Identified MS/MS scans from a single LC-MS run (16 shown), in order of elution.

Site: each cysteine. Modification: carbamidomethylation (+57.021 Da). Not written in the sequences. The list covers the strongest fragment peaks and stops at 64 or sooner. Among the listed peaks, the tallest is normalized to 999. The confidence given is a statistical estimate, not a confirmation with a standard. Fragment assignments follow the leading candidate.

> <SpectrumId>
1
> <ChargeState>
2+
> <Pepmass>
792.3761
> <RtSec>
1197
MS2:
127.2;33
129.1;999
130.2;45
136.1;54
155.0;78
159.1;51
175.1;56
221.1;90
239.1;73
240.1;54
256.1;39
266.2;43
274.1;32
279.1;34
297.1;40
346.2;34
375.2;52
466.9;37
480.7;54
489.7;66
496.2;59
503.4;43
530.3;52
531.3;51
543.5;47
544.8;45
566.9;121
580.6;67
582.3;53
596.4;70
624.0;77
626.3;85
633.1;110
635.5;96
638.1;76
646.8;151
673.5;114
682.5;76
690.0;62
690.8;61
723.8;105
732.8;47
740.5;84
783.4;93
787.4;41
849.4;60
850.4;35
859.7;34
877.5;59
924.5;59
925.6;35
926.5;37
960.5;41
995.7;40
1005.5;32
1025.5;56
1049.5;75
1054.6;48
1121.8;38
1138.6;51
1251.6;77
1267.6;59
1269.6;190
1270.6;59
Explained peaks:
221.1 → y2
530.3 → y5
787.4 → y7
924.5 → y8
1025.5 → y9
1269.6 → y11
635.5 → y11^2
926.5 → b8
1054.6 → b9
646.8 → b11^2
274.1 → y3-18
375.2 → y4-18
1251.6 → y11-18
626.3 → y11-18^2
297.1 → b3-18
673.5 → b12-18^2
723.8 → b13-18^2
159.1 → a2
783.4 → precursor-18^2
925.6 → y8+i
1270.6 → y11+i
Potential peptides:
  GEKPFTHEQHTATT [firm]
Molecular formula: C68H102N20O24; Error: +0.0 ppm; Bond coverage: 8 of 13; Order not fixed by the main ion series: G1-K3, P4-F5, H10-T11

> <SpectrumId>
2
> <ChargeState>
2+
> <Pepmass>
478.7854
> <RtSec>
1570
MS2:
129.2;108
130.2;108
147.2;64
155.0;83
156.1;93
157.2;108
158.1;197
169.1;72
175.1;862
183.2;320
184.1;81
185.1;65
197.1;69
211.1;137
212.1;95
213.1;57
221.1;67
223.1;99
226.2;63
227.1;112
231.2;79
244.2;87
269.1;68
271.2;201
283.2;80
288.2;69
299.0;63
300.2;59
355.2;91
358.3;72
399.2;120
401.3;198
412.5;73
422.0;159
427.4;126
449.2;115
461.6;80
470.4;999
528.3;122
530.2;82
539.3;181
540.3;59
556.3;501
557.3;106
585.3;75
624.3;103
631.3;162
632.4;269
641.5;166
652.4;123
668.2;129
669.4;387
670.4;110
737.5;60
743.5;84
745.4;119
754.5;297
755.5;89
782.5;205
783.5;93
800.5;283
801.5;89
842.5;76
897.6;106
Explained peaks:
175.1 → y1
288.2 → y2
401.3 → y3
530.2 → y4
743.5 → y6
800.5 → y7
427.4 → b4
556.3 → b5
669.4 → b6
782.5 → b7
157.2 → y1-18
158.1 → y1-17
271.2 → y2-17
197.1 → b2-17
539.3 → b5-17
652.4 → b6-17
129.2 → a1
528.3 → a5
540.3 → b5-17+i
557.3 → b5+i
670.4 → b6+i
801.5 → y7+i
Potential peptides:
  RGNVELLR [firm]
Molecular formula: C40H73N15O12; Error: -0.1 ppm; Bond coverage: 6 of 7; Order not fixed by the main ion series: N3-V4

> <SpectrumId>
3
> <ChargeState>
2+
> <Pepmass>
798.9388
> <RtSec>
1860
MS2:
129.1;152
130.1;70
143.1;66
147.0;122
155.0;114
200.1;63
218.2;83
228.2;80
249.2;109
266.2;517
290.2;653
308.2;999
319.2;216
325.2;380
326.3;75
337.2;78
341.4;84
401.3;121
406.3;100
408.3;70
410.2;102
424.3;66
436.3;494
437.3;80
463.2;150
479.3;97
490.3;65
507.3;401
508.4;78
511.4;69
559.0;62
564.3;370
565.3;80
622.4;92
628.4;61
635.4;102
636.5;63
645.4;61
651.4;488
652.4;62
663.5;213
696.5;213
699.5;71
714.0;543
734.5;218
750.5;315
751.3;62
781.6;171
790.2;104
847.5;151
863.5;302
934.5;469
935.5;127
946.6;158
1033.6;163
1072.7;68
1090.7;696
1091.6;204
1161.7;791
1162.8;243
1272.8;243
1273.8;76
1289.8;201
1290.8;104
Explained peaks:
147.0 → y1
218.2 → y2
319.2 → y3
406.3 → y4
463.2 → y5
651.4 → y7
750.5 → y8
863.5 → y9
934.5 → y10
1090.7 → y12
1161.7 → y13
1289.8 → y14
714.0 → y15^2
308.2 → b3
436.3 → b4
507.3 → b5
663.5 → b7
734.5 → b8
847.5 → b9
946.6 → b10
129.1 → y1-18
200.1 → y2-18
1072.7 → y12-18
1272.8 → y14-17
290.2 → b3-18
490.3 → b5-17
143.1 → a2
408.3 → a4
479.3 → a5
635.4 → a7
564.3 → y6 or b6
1033.6 → y11 or b11
790.2 → precursor-18^2
437.3 → b4+i
508.4 → b5+i
652.4 → y7+i
751.3 → y8+i
935.5 → y10+i
1091.6 → y12+i
1162.8 → y13+i
1273.8 → y14-17+i
1290.8 → y14+i
Potential peptides:
  GLHQAGVAIVSTGSTAK [firm]
Molecular formula: C68H117N21O23; Error: -0.0 ppm; Bond coverage: 13 of 16; Order not fixed by the main ion series: G1-L2, G6-V7, S11-T12

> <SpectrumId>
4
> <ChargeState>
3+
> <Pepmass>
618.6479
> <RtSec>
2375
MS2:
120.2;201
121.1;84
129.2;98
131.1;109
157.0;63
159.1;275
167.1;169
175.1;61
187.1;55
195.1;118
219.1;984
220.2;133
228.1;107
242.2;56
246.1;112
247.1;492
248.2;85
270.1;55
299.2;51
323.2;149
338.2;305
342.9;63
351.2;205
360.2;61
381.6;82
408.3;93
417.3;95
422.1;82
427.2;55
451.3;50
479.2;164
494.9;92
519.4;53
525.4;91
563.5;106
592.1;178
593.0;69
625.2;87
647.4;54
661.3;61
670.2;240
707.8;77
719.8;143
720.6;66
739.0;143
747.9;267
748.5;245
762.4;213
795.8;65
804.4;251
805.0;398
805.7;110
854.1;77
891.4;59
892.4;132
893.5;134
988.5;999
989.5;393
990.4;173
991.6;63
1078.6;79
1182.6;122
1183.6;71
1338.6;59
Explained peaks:
175.1 → y1
338.2 → y2
625.2 → y5
762.4 → y6
381.6 → y6^2
891.4 → y7
988.5 → y8
494.9 → y8^2
563.5 → y9^2
1182.6 → y10
592.1 → y10^2
1338.6 → y12
670.2 → y12^2
719.8 → y13^2
747.9 → y14^2
804.4 → y15^2
854.1 → y16^2
247.1 → b2
360.2 → b3
417.3 → b4
739.0 → y14-18^2
219.1 → a2
120.2 → F immonium
989.5 → y8+i
1183.6 → y10+i
Potential peptides:
  FVLGVGVGHPEHTGEYR [firm]
Molecular formula: C84H124N24O24; Error: -0.1 ppm; Bond coverage: 13 of 16; Order not fixed by the main ion series: G6-V7, T13-E15

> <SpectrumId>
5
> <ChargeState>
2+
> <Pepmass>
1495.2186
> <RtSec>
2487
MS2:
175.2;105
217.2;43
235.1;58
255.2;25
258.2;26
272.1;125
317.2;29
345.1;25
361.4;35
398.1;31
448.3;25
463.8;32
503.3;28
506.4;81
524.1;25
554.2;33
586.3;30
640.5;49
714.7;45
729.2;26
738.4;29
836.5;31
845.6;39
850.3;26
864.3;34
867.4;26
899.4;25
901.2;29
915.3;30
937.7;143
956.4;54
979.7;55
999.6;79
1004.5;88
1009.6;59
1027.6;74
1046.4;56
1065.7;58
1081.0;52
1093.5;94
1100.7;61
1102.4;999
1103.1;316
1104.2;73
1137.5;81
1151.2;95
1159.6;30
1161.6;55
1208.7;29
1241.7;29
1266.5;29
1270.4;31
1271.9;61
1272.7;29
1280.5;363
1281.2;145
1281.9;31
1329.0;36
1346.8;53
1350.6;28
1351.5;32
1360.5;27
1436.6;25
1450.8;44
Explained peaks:
175.2 → y1
272.1 → y2
506.4 → y4
1137.5 → y11
1102.4 → y20^2
1159.6 → y21^2
1280.5 → y23^2
255.2 → y2-17
738.4 → y6-18
836.5 → y7-17
1093.5 → y20-18^2 or y20-17^2
Potential peptides:
  LTTDQLDGFRQEHSHSGGGLPSYPHPR [good]
Molecular formula: C129H193N41O42; Error: -0.0 ppm; Bond coverage: 7 of 26; Order not fixed by the main ion series: L1-D4, Q5-L6, G8-S16, G17-Y23, P24-H25

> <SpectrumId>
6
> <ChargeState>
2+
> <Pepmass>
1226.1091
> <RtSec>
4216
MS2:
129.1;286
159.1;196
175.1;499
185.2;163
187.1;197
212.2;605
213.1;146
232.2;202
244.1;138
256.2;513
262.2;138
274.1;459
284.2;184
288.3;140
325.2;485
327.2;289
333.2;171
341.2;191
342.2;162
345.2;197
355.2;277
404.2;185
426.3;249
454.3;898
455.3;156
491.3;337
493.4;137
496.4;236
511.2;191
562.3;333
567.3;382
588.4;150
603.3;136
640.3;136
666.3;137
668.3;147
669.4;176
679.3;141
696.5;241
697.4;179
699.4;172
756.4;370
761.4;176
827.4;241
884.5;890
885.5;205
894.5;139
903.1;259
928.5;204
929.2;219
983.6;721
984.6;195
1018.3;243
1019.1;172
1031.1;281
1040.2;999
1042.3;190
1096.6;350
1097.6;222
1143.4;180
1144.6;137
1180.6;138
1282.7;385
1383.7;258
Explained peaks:
175.1 → y1
232.2 → y2
333.2 → y3
404.2 → y4
491.3 → y5
562.3 → y6
699.4 → y7
756.4 → y8
827.4 → y9
884.5 → y10
983.6 → y11
1096.6 → y12
1282.7 → y14
1383.7 → y15
1040.2 → y21^2
187.1 → b2
274.1 → b3
697.4 → b7
256.2 → b3-18
355.2 → b4-18
567.3 → b6-17
679.3 → b7-18
159.1 → a2
345.2 → a4
669.4 → a7
885.5 → y10+i
984.6 → y11+i
1097.6 → y12+i
Potential peptides:
  ADSVPNLEIETGEIVGAGHASATGR [firm]
Molecular formula: C102H167N31O39; Error: -0.0 ppm; Bond coverage: 18 of 24; Order not fixed by the main ion series: A1-D2, P5-L7, E8-E10, G12-E13

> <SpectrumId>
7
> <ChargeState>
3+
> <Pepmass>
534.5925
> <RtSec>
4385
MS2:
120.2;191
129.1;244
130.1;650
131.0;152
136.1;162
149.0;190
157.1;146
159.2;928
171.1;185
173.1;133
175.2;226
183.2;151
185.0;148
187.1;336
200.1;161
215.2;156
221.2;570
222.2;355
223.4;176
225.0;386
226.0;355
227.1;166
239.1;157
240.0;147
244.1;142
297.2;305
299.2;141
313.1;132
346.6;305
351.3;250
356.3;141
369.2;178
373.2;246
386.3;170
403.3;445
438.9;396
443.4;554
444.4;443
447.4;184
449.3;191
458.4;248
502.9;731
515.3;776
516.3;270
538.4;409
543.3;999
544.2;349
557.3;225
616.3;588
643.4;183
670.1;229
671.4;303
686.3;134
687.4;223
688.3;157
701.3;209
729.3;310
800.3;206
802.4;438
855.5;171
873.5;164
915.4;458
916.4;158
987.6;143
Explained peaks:
515.3 → y4
616.3 → y5
687.4 → y6
802.4 → y7
873.5 → y8
543.3 → b4
729.3 → b5
800.3 → b6
915.4 → b7
449.3 → b7-18^2
129.1 → a1
200.1 → a2
701.3 → a5
458.4 → b7^2 or y3
159.2 → W immonium
516.3 → y4+i
916.4 → b7+i
Potential peptides:
  RAWEWADATGWRP [firm]
Molecular formula: C74H100N22O19; Error: +1.3 ppm; Bond coverage: 6 of 12; Order not fixed by the main ion series: R1-E4, G10-P13

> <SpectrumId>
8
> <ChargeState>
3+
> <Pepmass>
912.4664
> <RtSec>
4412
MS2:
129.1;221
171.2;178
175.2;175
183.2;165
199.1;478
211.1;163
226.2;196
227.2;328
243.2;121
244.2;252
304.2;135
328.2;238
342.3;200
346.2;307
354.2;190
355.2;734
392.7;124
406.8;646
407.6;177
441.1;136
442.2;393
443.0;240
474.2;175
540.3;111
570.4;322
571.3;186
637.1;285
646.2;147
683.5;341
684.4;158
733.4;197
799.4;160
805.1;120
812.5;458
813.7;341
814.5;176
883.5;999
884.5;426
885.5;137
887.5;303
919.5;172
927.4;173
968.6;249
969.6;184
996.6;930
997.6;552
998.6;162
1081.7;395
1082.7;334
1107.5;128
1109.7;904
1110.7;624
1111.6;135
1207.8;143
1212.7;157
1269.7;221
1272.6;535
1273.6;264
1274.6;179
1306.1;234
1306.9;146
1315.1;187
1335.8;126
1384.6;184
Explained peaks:
346.2 → y3
474.2 → y4
646.2 → y6
733.4 → y7
919.5 → y9
1272.6 → y12
637.1 → y12^2
927.4 → y17^2
570.4 → b6
683.5 → b7
342.3 → b7^2
812.5 → b8
406.8 → b8^2
883.5 → b9
442.2 → b9^2
996.6 → b10
1109.7 → b11
1335.8 → b13
328.2 → y3-18
805.1 → y15-18^2
354.2 → b3-17
129.1 → a1
968.6 → a10
1081.7 → a11
684.4 → b7+i
884.5 → b9+i
997.6 → b10+i
1110.7 → b11+i
1273.6 → y12+i
Potential peptides:
  RITGAALEALLPEQPQQADSGDKPTE [firm]
Molecular formula: C116H191N33O43; Error: +0.0 ppm; Bond coverage: 13 of 25; Order not fixed by the main ion series: R1-A6, P12-E13, P15-Q17, A18-D19, G21-D22, P24-E26

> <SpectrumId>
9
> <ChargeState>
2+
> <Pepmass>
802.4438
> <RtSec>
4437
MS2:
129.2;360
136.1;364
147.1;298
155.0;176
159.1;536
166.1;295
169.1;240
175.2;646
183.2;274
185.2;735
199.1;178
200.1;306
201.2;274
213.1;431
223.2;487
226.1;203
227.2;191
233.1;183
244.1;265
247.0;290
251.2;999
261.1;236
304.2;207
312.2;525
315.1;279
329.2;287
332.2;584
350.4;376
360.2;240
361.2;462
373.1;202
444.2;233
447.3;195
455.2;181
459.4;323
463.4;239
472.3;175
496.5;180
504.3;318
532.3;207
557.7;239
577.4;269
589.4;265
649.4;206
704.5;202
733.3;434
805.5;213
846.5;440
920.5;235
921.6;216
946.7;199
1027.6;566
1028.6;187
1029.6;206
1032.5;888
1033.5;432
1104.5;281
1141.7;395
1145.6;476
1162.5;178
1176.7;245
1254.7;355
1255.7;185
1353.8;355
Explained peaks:
175.2 → y1
304.2 → y2
361.2 → y3
589.4 → y5
704.5 → y6
1027.6 → y9
1141.7 → y10
1254.7 → y11
1353.8 → y12
251.2 → b2
350.4 → b3
463.4 → b4
577.4 → b5
332.2 → b3-18
223.2 → a2
1028.6 → y9+i
1255.7 → y11+i
Potential peptides:
  HLVLNPIIDIDGER [firm]
Molecular formula: C71H118N20O22; Error: +0.1 ppm; Bond coverage: 9 of 13; Order not fixed by the main ion series: H1-L2, P6-I8, I10-D11

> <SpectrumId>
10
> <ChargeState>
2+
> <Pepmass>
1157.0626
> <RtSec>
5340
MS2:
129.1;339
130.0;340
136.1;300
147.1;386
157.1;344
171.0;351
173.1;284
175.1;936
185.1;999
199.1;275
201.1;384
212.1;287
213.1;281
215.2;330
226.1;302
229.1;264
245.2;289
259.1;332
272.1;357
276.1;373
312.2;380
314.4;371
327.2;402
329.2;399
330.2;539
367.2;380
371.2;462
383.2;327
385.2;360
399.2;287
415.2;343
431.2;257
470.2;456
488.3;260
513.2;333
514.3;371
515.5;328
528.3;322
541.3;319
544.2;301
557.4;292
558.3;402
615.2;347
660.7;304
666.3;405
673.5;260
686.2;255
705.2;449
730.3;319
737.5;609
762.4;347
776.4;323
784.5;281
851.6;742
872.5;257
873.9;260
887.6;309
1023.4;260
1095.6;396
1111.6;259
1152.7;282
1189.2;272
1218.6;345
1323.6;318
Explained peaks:
175.1 → y1
312.2 → y2
383.2 → y3
470.2 → y4
541.3 → y5
737.5 → y7
851.6 → y8
1095.6 → y10
1323.6 → y12
185.1 → b2
385.2 → b4
514.3 → b5
776.4 → b7
1218.6 → b11
367.2 → b4-18
157.1 → a2 or y1-18
Potential peptides:
  ALAEEFDVDEVMINPVASAHR [firm]
Molecular formula: C100H157N27O34S; Error: -0.0 ppm; Bond coverage: 13 of 20; Order not fixed by the main ion series: A1-L2, A3-E4, F6-D7, V8-D9, E10-V11, M12-I13, P15-V16

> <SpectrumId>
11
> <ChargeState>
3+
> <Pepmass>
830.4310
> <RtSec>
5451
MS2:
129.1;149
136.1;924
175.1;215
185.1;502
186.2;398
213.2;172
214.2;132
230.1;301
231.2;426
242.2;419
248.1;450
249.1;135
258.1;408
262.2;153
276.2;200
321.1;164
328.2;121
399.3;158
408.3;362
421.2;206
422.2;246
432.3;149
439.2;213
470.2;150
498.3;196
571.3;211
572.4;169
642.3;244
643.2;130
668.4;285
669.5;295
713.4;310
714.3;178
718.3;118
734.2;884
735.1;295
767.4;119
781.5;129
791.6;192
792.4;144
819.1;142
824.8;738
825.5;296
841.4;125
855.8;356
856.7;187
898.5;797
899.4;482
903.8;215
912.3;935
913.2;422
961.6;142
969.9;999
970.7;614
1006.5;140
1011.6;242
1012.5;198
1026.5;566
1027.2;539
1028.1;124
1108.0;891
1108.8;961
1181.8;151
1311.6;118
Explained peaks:
175.1 → y1
262.2 → y2
399.3 → y3
498.3 → y4
668.4 → y6
781.5 → y7
470.2 → y9^2
669.5 → y12^2
734.2 → y13^2
791.6 → y14^2
855.8 → y15^2
912.3 → y16^2
969.9 → y17^2
1026.5 → y18^2
1108.0 → y19^2
276.2 → b2
439.2 → b3
258.1 → b2-18
421.2 → b3-18
422.2 → b3-17
1006.5 → b8-17
248.1 → a2
824.8 → precursor-18^3
136.1 → Y immonium
Potential peptides:
  QFYLDLQDERLESALGIVHSR [firm]
Molecular formula: C110H173N31O35; Error: +0.1 ppm; Bond coverage: 15 of 20; Order not fixed by the main ion series: Q1-F2, R10-E12, S13-A14, G16-I17

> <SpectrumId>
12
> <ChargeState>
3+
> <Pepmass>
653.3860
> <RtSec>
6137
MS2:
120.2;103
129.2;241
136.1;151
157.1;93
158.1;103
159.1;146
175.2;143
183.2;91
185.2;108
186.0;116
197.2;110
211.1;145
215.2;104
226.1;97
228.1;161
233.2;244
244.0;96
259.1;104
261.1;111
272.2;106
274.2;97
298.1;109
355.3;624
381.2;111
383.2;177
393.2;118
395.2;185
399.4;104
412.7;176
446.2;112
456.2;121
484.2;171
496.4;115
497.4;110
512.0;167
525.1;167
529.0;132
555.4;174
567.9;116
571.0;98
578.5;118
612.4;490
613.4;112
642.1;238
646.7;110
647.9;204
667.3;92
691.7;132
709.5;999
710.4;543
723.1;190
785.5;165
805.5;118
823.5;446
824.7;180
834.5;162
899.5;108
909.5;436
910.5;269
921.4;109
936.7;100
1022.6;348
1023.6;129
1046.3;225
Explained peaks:
272.2 → y2
555.4 → y5
612.4 → y6
709.5 → y7
355.3 → y7^2
823.5 → y8
936.7 → y9
228.1 → b2
909.5 → b9
1022.6 → b10
512.0 → b10^2
805.5 → y8-18
834.5 → b8-18
613.4 → y6+i
710.4 → y7+i
824.7 → y8+i
910.5 → b9+i
1023.6 → b10+i
Potential peptides:
  VKDALDPLGILNPGAVLRP [firm]
Molecular formula: C89H152N24O25; Error: +0.1 ppm; Bond coverage: 8 of 18; Order not fixed by the main ion series: V1-K2, D3-G9, A15-L17, R18-P19

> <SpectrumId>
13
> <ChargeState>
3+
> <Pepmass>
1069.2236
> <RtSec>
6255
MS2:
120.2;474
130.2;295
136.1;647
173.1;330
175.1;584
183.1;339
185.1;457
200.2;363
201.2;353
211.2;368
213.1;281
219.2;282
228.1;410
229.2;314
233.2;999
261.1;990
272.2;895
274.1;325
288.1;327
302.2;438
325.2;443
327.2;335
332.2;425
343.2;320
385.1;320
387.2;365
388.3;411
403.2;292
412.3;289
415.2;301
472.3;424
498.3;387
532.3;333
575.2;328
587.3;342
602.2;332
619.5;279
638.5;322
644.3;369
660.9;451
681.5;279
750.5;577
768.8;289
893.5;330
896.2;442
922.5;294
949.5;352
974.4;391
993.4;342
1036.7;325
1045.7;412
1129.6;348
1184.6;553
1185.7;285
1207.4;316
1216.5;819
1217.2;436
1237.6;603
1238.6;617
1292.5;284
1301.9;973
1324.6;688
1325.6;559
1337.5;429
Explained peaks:
175.1 → y1
288.1 → y2
387.2 → y3
750.5 → y6
922.5 → y8
1237.6 → y11
619.5 → y11^2
1324.6 → y12
1216.5 → y24^2
261.1 → b2
332.2 → b3
532.3 → y4-18
415.2 → b4-18
587.3 → b6-18
233.2 → a2
768.8 → b16-18^2 or b16-17^2
1292.5 → y26-18^2 or y26-17^2
120.2 → F immonium
136.1 → Y immonium
1325.6 → y12+i
Potential peptides:
  LFATTAGLGTLASVIHTAGVSPSMGDAEYVIR [good]
Molecular formula: C142H229N37O45S; Error: +0.0 ppm; Bond coverage: 10 of 31; Order not fixed by the main ion series: L1-F2, T4-L8, G9-V20, P22-M24, G25-D26, A27-Y29

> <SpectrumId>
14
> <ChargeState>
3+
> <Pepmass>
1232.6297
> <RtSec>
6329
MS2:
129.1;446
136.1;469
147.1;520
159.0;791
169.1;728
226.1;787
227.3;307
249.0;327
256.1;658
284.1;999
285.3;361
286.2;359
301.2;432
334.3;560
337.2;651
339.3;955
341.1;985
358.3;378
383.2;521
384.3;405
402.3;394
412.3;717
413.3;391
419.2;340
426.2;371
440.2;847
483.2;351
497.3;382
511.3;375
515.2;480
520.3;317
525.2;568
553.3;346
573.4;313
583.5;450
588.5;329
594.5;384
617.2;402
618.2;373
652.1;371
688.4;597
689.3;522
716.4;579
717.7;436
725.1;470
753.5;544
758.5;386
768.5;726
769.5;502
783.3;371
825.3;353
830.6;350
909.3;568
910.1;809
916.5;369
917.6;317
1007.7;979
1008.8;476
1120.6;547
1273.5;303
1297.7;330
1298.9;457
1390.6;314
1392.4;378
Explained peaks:
147.1 → y1
402.3 → y4
515.2 → y5
758.5 → y7
1297.7 → y12
909.3 → y17^2
1390.6 → y25^2
334.3 → b3
617.2 → b5
716.4 → b6
916.5 → b8
129.1 → y1-18
497.3 → y5-18
249.0 → a2
136.1 → Y immonium
159.0 → W immonium
Potential peptides:
  YLGPWVAEPQLWQDPVPAVDHPLVDDQDIAALK [good]
Molecular formula: C172H255N41O50; Error: +0.0 ppm; Bond coverage: 10 of 32; Order not fixed by the main ion series: Y1-G3, P4-W5, A7-E8, P9-V16, P17-H21, P22-D26, Q27-D28, A30-L32

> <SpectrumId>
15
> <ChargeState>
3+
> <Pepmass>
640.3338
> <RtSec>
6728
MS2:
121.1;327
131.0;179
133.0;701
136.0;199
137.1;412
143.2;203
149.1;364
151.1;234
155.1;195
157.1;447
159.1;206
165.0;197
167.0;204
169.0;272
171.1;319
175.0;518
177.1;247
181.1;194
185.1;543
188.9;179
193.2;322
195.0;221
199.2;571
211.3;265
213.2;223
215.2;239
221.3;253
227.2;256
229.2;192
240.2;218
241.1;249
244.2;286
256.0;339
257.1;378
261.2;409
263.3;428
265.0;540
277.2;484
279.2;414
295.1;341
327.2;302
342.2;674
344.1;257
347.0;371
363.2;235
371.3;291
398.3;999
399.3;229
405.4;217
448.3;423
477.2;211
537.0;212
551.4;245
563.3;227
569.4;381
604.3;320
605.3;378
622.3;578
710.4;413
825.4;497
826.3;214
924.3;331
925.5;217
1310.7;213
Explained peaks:
175.0 → y1
347.0 → y3
448.3 → y4
563.3 → y5
710.4 → y6
825.4 → y7
924.3 → y8
185.1 → b2
605.3 → b13^2
167.0 → b2-18
157.1 → a2 or y1-18
826.3 → y7+i
925.5 → y8+i
Potential peptides:
  AILAAAVEGAQVDFDTATR [good]
Molecular formula: C83H135N23O29; Error: -0.0 ppm; Bond coverage: 8 of 18; Order not fixed by the main ion series: A1-I2, L3-Q11, A17-T18

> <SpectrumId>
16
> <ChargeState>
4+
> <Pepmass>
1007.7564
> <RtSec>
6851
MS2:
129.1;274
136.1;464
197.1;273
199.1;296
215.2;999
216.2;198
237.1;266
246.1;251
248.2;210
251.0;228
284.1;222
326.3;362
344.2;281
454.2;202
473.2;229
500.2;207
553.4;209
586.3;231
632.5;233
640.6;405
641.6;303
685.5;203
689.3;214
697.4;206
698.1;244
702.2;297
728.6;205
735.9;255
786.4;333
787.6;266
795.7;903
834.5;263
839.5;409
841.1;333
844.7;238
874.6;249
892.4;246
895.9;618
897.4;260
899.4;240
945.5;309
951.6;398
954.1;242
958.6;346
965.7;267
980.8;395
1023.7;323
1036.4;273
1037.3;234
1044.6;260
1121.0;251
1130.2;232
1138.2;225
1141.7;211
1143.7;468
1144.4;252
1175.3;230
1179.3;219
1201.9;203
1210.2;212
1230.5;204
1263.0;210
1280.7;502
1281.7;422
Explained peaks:
246.1 → y2
473.2 → y5
586.3 → y6
786.4 → y8
958.6 → y10
1143.7 → y12
1280.7 → y13
795.7 → y16^2
980.8 → y20^2
1044.6 → y21^2
1210.2 → y24^2
1263.0 → y36^3
344.2 → b3
326.3 → b3-18
215.2 → a2
136.1 → Y immonium
1281.7 → y13+i
Potential peptides:
  EITYYDAEHLGFAVDTDQGLLSPVIHNAGDLSLGGLAR [good]
Molecular formula: C179H275N47O59; Error: +0.0 ppm; Bond coverage: 13 of 37; Order not fixed by the main ion series: E1-I2, Y4-V14, D15-D17, G19-S22, P23-I25, N27-A28, G29-D30, L31-S32, G34-L36, A37-R38

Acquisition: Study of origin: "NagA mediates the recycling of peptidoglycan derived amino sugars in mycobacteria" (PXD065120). Derived from Mycolicibacterium smegmatis. Sample details: material: whole cells; medium: Middlebrook 7H9; time: mid-exponential phase (OD600 0.8); genotype: wild type. The protein sample was treated with trypsin for digestion. The peptides were measured on Orbitrap Fusion. MS2 resolution: low (0.5 m/z tolerance).